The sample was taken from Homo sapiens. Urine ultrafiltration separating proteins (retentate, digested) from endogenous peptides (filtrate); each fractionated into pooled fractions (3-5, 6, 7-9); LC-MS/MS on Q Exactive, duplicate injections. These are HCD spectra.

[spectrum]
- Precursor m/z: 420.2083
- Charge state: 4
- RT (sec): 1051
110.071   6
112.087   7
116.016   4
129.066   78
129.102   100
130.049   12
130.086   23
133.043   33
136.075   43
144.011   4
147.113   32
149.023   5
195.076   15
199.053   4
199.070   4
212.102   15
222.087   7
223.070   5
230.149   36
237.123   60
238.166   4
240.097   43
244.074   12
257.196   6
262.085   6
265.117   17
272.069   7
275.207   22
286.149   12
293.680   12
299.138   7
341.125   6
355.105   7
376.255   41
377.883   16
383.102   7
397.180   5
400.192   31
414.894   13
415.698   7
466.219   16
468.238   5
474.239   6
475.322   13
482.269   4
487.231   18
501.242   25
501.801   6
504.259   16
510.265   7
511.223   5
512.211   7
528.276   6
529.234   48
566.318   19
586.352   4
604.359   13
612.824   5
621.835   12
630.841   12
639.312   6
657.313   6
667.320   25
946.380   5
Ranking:
  EQC(cam)EERIEEVTKK 0.99
Chemical formula: C68H116N20O27S | Calculated monoisotopic mass: 1676.8039 Da | Explained intensity: 41% | From protein: Golgi membrane protein 1 (GOLM1, Q8NBJ4) | Taxon: Homo sapiens | Neutral mass: 1676.804 Da | Order not fixed by the main ion series: E1-Q2, R6-E8
Peak labels: y1 at 147.113, y2 at 275.207, y3 at 376.255, y4 at 475.322, y4(2+) at 238.166, y5 at 604.359, y8(2+) at 501.801, y9(2+) at 566.318, y9(3+) at 377.883, y10(2+) at 630.841, y11(3+) at 474.239, y1-18 at 129.102, y1-17 at 130.086, y2-18 at 257.196, y5-18 at 586.352, y5-18(2+) at 293.680, y10-18(2+) at 621.835, b2-18 at 240.097, precursor-18(4+) at 415.698, internal EERI at 528.276, imm(R-17) at 112.087, imm(C(cam)) at 133.043